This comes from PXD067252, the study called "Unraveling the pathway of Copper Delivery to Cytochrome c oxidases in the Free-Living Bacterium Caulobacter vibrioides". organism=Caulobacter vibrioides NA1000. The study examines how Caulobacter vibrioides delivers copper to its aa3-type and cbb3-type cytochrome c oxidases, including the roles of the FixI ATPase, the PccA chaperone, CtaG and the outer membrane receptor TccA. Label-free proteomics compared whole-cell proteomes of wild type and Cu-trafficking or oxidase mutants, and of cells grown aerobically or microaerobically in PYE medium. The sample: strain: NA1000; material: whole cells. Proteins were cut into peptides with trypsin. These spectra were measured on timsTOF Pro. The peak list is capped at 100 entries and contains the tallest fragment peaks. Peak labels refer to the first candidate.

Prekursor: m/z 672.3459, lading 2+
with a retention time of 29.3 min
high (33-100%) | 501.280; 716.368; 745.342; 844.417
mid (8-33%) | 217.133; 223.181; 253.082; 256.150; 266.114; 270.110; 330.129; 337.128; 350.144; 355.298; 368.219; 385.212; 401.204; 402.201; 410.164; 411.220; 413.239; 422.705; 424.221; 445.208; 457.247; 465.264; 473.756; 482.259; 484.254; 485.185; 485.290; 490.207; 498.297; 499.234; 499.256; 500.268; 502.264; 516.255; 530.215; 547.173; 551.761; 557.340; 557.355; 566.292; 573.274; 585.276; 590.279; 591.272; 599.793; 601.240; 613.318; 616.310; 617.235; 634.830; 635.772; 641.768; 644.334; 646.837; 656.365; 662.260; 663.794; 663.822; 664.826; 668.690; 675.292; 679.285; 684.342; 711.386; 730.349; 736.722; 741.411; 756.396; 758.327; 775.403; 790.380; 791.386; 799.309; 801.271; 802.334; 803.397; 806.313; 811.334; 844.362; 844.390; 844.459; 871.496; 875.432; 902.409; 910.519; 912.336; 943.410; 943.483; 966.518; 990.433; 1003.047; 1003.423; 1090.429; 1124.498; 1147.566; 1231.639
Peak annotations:
b4	401.204
y8²⁺	422.705
b5-H2O	482.259
b5	500.268
y6	616.310
parent-NH3²⁺	663.822
y7	745.342
y8	844.417
y9	943.483
Suggested sequence: EGLTVVEPDGATR
Confidence: tentative, 55%
Alternative assignments: EGLTVVEDPGATR (speculative, 35%)
The order of two neighbouring residues is in doubt.
Precursor neutral mass: 1342.677 Da